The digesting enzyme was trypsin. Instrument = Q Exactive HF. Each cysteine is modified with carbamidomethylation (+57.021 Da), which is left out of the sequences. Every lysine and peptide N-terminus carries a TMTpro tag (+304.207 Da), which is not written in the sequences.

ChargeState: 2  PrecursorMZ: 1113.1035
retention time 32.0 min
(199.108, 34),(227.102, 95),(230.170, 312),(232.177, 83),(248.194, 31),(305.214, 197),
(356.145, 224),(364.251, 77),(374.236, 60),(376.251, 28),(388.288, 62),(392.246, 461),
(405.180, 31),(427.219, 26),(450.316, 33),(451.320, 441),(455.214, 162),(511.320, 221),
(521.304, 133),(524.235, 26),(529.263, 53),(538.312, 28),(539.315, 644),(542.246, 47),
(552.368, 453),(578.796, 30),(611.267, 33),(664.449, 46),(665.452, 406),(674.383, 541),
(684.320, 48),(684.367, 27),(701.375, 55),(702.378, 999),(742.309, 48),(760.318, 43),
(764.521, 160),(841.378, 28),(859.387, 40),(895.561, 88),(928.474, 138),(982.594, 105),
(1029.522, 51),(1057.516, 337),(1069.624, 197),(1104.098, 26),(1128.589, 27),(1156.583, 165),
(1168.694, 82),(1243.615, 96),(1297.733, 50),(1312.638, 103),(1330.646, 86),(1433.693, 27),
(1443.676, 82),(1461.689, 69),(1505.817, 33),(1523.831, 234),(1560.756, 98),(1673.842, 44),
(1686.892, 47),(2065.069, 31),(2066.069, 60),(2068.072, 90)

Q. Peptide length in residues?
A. Its length is 14 residues.

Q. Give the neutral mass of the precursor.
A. The neutral mass is 2224.192 Da, from (m/z − 1.00728) × 2.

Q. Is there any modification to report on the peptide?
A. None.

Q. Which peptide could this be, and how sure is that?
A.
  SFYPEEVSSMVLTK	0.99

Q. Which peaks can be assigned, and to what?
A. 199.108 = int(PE-CO), 227.102 = int(PE), 305.214 = tag ion, 356.145 = int(PEE), 364.251 = a1, 392.246 = b1, 405.180 = int(VSSM), 451.320 = y1, 455.214 = int(PEEV), 511.320 = a2, 521.304 = b2-H2O, 539.315 = b2, 542.246 = int(PEEVS), 552.368 = y2, 665.452 = y3, 674.383 = a3, 684.367 = b3-H2O, 702.378 = b3, 764.521 = y4, 895.561 = y5, 928.474 = b5, 982.594 = y6, 1029.522 = a6, 1057.516 = b6, 1069.624 = y7, 1104.098 = precursor-H2O 2+, 1128.589 = a7, 1156.583 = b7, 1168.694 = y8, 1243.615 = b8, 1297.733 = y9, 1312.638 = b9-H2O, 1330.646 = b9, 1433.693 = a10, 1443.676 = b10-H2O, 1461.689 = b10, 1505.817 = y11-H2O, 1523.831 = y11, 1560.756 = b11, 1673.842 = b12, 1686.892 = y12

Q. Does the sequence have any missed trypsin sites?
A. No.